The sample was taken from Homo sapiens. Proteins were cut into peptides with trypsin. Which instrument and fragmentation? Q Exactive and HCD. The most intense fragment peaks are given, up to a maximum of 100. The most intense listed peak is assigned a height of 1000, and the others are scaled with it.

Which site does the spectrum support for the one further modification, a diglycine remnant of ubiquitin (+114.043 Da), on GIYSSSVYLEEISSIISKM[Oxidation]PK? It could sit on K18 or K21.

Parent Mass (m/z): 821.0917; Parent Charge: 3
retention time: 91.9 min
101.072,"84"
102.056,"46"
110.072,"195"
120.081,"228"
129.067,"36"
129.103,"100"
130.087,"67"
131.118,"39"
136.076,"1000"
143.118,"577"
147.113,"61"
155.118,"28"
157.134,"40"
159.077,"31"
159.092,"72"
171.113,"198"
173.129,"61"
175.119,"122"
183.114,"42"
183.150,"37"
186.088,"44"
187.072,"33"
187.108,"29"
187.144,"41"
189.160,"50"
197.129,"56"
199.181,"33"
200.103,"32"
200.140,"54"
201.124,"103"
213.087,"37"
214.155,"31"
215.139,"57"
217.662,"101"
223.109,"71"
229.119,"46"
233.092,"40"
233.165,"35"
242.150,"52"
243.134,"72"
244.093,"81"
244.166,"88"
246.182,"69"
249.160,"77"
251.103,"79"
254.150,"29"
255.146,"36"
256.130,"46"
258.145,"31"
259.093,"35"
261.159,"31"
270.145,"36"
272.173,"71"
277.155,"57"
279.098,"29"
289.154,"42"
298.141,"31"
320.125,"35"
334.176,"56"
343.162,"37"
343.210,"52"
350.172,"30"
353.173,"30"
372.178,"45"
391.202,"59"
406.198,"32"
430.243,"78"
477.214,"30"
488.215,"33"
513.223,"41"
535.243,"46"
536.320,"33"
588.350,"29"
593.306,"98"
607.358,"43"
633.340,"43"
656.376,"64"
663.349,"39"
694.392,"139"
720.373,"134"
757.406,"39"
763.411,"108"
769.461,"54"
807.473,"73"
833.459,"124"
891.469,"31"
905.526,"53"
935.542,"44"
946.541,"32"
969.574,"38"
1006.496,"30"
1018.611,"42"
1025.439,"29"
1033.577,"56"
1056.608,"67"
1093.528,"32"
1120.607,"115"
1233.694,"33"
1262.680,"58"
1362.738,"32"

The modification is assigned to K18: GIYSSSVYLEEISSIISK[GG]M[Oxidation]PK. Agreement with y1 at 147.113, y2 at 244.166 and y3 at 391.202 is found for K18 but not for K21.

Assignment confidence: very strong
Peak assignments: Imm-Y at 136.076, a2 at 143.118, b2 at 171.113, y5 at 720.373, y6 at 833.459, y9 at 1120.607, y1-H2O at 129.103, y2 at 244.166, y9-CH4SO at 1056.608, y1-NH3 at 130.087, y5-CH4SO at 656.376, y1 at 147.113, y3 at 391.202, b3 at 334.176, y8 at 1033.577, y6-CH4SO at 769.461, internal YLEE at 535.243, Imm-E at 102.056, internal LEE at 372.178, y4 at 633.340, y8-CH4SO at 969.574, y10 at 1233.694, y7 at 946.541, internal YLE at 406.198, y11 at 1362.738, internal SK[GG]M[Oxidation] at 477.214, internal SVY at 350.172